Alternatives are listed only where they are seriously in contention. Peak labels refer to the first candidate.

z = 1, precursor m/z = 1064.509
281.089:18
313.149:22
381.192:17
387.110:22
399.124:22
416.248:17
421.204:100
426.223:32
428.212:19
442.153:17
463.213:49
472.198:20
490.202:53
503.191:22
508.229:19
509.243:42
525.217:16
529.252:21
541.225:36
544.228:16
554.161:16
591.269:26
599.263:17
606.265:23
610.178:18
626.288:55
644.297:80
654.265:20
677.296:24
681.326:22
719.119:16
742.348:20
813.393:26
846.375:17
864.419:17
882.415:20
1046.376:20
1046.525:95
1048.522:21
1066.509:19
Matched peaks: 421.204 -> y4 | 508.229 -> y5 +S | 864.419 -> y8 +WLG | 644.297 -> b6 | 626.288 -> b6-H2O | 1046.525 -> parent-H2O | 313.149 -> int(GSPA)
Plausible peptides:
* AEWLGSPASF	fairly high, 90%
Calculated monoisotopic mass: 1063.4975 Da
Protein: Protein FAM161B (FAM161B, Q96MY7)
Protein positions: 186-195
Order not shown by the fragments: A1-E2, W3-G5, P7-F10

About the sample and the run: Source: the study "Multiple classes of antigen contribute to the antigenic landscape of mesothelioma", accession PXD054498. This one is from Homo sapiens. Experimental condition: material: pleural effusion cells; clinical group: epithelioid malignant pleural mesothelioma; extract: HLA class I peptides (W6/32 immunoprecipitation). These peptides were analyzed without prior protease digestion. The spectra were recorded on Bruker Daltonics timsTOF series.